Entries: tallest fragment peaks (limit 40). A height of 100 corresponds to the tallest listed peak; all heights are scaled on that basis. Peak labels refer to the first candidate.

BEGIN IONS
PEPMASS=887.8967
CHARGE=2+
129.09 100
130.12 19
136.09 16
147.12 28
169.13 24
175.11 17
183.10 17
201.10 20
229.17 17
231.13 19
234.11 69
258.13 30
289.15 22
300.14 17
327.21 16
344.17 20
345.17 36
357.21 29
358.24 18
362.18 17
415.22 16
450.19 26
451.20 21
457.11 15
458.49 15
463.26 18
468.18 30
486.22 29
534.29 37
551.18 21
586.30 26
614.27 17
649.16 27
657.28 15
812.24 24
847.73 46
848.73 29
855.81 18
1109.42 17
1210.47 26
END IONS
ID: unknown

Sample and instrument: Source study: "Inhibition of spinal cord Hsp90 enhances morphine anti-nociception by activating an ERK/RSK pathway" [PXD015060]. The sample was sourced from Mus musculus. Sample conditions: material: spinal cord lysate; extract: SDS-PAGE gel slice, in-gel trypsin digest. Mass spectrometer: Orbitrap Fusion Lumos. Fragments were measured at unit resolution, so match them within 0.5 m/z.